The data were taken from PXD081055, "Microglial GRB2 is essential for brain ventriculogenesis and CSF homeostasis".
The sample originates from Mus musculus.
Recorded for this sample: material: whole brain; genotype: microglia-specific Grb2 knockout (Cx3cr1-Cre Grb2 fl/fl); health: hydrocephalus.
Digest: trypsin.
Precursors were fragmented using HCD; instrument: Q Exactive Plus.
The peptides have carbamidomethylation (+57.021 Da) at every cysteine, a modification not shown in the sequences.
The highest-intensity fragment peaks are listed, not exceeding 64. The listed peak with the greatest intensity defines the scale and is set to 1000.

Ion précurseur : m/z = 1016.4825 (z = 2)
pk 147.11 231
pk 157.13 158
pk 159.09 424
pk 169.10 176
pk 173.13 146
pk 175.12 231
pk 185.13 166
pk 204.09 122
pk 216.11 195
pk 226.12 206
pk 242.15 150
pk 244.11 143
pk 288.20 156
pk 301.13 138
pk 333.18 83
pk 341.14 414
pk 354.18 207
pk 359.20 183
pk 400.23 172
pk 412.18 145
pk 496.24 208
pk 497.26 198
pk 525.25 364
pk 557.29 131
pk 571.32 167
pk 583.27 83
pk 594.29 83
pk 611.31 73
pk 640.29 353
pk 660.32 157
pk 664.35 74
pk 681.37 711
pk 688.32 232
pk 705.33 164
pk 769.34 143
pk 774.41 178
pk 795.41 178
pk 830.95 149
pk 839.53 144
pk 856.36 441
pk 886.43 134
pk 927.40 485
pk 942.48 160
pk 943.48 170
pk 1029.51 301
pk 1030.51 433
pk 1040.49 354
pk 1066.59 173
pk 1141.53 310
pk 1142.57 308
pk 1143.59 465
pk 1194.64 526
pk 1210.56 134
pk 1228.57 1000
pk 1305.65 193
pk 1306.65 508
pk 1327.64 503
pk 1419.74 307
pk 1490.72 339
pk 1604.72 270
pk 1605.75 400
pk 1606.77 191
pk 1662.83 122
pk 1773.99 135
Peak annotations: y1 +K (147.11) | y3 +GE (333.18) | y4 +Y (496.24) | y5 +S (583.27) | y6 +G (640.29) | y7 +E (769.34) | y8 +S (856.36) | y9 +A (927.40) | y10 +L (1040.49) | y11 +T (1141.53) | y12 +S (1228.57) | y13 +V (1327.64) | y15 +NY (1604.72) | b2 +AL (185.13) | b3 +G (242.15) | b6 +WNY (705.33) | y12-H2O (1210.56) | a2 (157.13) | GW-CO internal (216.11) | GW internal (244.11) | WN internal (301.13) | Imm-W (159.09)
Match: ALGWNYVSTLASEGSYGEK
Posterior probability: 99%
Mods: none | Molecular formula: C91H134N22O31 | Theoretical neutral mass: 2030.9585 Da | Precursor mass error: -4.0 ppm | Source protein: Metabotropic glutamate receptor 7 (Grm7, Q68ED2) | Location: 215-233 | Species: Mus musculus | Residues whose order the peaks leave open: A1-L2, N5-Y6, G17-E18
Looks chimeric with: SLPAGDALYLSFNPPQPSR/2 at m/z 1015.53, with y1 (175.12) | y3 (359.20) | y6 (681.37) | y7 (795.41) | y8 (942.48) | y9 (1029.51) | y11 (1305.65)